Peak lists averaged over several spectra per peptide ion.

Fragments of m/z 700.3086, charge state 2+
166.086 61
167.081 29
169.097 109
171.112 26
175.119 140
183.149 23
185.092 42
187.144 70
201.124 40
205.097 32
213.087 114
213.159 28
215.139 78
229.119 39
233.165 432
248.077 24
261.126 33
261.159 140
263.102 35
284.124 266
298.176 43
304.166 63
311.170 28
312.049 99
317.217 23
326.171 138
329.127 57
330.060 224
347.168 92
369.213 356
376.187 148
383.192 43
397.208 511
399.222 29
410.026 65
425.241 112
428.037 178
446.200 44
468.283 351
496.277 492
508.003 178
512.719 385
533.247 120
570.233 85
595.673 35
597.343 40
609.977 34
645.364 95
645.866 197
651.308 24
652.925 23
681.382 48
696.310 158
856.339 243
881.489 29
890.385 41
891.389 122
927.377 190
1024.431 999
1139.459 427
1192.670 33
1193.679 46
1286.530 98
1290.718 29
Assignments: {"y1 +R": 175.119, "y3 +GD": 347.168, "y4 +W": 533.247, "y5 +Y": 696.310, "y6 +C[+57.0215]": 856.339, "y7 +A": 927.377, "y8 +P": 1024.431, "y8++": 512.719, "y9 +D": 1139.459, "y9++": 570.233, "y10 +F": 1286.530, "b2 +IF": 261.159, "b3 +D": 376.187, "a2": 233.165, "int(PA)": 169.097, "int(DP-CO)": 185.092, "int(DP)": 213.087, "int(FD)": 263.102, "int(DPA)": 284.124, "int(PAC[+57.0215])": 329.127}
Putative peptide: IFDPAC[+57.0215]YWGDR
Estimated probability: 0.99
Theoretical neutral mass: 1398.6027 Da
Species: Escherichia coli
Residues whose order the peaks leave open: G9-D10

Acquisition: Source organism: Escherichia coli. Fragmented by HCD.